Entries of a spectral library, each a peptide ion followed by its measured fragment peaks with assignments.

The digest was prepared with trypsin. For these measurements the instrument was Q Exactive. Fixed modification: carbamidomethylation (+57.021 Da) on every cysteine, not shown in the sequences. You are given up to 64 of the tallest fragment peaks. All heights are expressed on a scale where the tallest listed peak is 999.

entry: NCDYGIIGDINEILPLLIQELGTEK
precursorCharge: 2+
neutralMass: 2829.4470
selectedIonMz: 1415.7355
ions:
  132.0771: 160
  133.0430: 54  # C(cam) immonium
  136.0762: 63  # Y immonium
  147.1132: 48  # y(1)
  183.1491: 65  # int. LP-28
  184.0720: 72
  211.1450: 181  # int. LP
  228.1346: 58  # int. IN
  244.0938: 83  # int. NE
  258.0544: 64  # b(2)-17
  258.1089: 51  # int. QE
  258.1444: 47  # y(2)-18
  275.0818: 389  # b(2)
  276.0617: 74
  276.1556: 53  # y(2)
  281.0873: 50
  282.0730: 53
  286.1396: 94  # int. IGD
  324.2296: 333  # int. ILP
  334.1770: 81  # int. YGI
  336.1200: 135  # int. DYG
  357.1781: 160  # int. INE
  371.1926: 103  # int. IQE
  390.1084: 469  # b(3)
  409.3185: 97
  433.1347: 71
  434.2248: 237  # y(4)
  437.3131: 217  # int. ILPL
  439.1282: 65  # int. CDY
  449.2049: 89  # int. DYGI
  458.1706: 84
  470.2599: 70  # int. INEI
  484.2781: 68  # int. LIQE
  496.1506: 69  # int. CDYG
  529.2258: 106
  547.3128: 249  # y(5)
  550.3972: 59
  553.1742: 111  # b(4)
  565.3737: 82  # int. PLLIQ
  575.1558: 53
  593.1670: 187  # b(5)-17
  609.2349: 71
  610.1924: 351  # b(5)
  625.2847: 69
  642.3093: 124
  676.3485: 182  # y(6)
  678.2599: 144
  694.4174: 146  # int. PLLIQE
  695.2797: 158  # a(6)
  706.2531: 149  # b(6)-17
  723.2817: 286  # b(6)
  755.3957: 115
  786.3944: 76  # y(7)-18
  787.3863: 208  # y(7)-17
  804.4139: 261  # y(7)
  807.5005: 164
  836.3596: 72  # b(7)
  917.4932: 252  # y(8)
  1030.5796: 178  # y(9)
  1222.6929: 69  # y(11)-18
  1240.7168: 999  # y(11)
  1242.7078: 87
  1353.8037: 207  # y(12)
  1466.8729: 50  # y(13)
Certainty: 0.99

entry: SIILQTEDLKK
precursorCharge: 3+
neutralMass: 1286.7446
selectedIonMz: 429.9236
ions:
  101.0718: 63  # Q immonium
  102.0559: 63  # E immonium
  105.0667: 29
  110.0721: 20
  128.1076: 96
  129.1027: 421  # y(1)-18
  130.0867: 115  # y(1)-17
  131.1183: 59
  133.0434: 15
  136.0763: 113
  140.0711: 17
  147.1132: 165  # y(1)
  155.0818: 90
  155.1184: 19
  157.0978: 30
  167.0820: 29
  173.0931: 88
  173.1290: 999  # a(2)
  183.0769: 17
  185.0927: 49
  199.1809: 239  # int. II-28
  200.1404: 21
  201.1242: 182  # b(2)
  212.1033: 19
  213.0878: 23  # int. TE-18
  225.1240: 29
  227.1759: 50  # int. II
  231.0979: 24  # int. TE
  242.1505: 53  # int. LQ
  242.1867: 44  # int. LK
  245.0781: 31  # int. ED
  249.1606: 30
  260.1974: 90
  275.2089: 89  # y(2)
  280.1657: 38
  298.1766: 73
  300.1920: 38
  314.2083: 28  # b(3)
  328.7230: 45
  329.2221: 47
  341.2191: 31
  346.1259: 107  # int. TED
  359.2655: 14
  369.2518: 35
  388.2929: 74  # y(3)
  397.2456: 49
  420.2285: 20
  439.1494: 26
  456.1744: 44
  457.1572: 49
  503.3190: 52  # y(4)
  559.3842: 59
  583.2956: 27
  587.2662: 14
  632.3625: 25  # y(5)
  657.4432: 25
  733.4111: 161  # y(6)
  746.3534: 26
  826.4358: 23
  843.4432: 77
  843.4639: 43  # y(7)-18
  844.4401: 130  # y(7)-17
  861.4733: 61  # y(7)
  974.5524: 42  # y(8)
Certainty: 0.99

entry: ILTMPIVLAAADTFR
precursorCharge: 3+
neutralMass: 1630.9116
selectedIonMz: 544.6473
ions:
  104.0530: 67  # M immonium
  115.0871: 150  # int. AA-28
  120.0810: 261  # F immonium
  128.7521: 38
  130.0870: 47
  130.0979: 36
  136.0762: 52
  143.0816: 233  # int. AA
  157.1333: 110  # int. LA-28
  158.0923: 63  # y(1)-17
  175.1197: 333  # y(1)
  183.1497: 727  # int. PI-28
  185.1288: 102  # int. LA
  185.1653: 198  # int. IV-28
  199.1808: 570  # a(2)
  205.1011: 79  # int. TM-28
  207.5951: 31
  211.1445: 695  # int. PI
  213.1604: 81  # int. IV
  217.0835: 56  # int. DT
  221.1291: 154  # int. TF-28
  227.1765: 285  # b(2)
  233.0941: 36  # int. TM
  245.1282: 142
  249.1225: 31  # int. TF
  257.1976: 77
  258.1088: 49  # int. AAD
  288.1194: 43  # int. ADT
  305.1597: 166  # y(2)-17
  310.2136: 822  # b(3)-18
  313.1868: 86
  322.1877: 78  # y(2)
  328.2232: 256  # b(3)
  342.1839: 72  # int. MPI
  358.2118: 64
  423.2384: 858  # y(3)
  423.2950: 174  # int. PIVL
  425.2242: 51
  441.2521: 142  # b(4)-18
  442.6528: 58
  442.7075: 65
  443.2350: 44  # int. LTMP
  506.3320: 49
  538.2617: 237  # y(4)
  609.3036: 521  # y(5)
  617.3992: 75
  619.4180: 52
  669.3965: 75  # b(6)
  680.3384: 890  # y(6)
  751.3712: 999  # y(7)
  864.4562: 570  # y(8)
  963.5175: 217  # y(9)
  964.5375: 92
  1114.1504: 51
  1174.6782: 54
  1567.0508: 45
Certainty: 0.99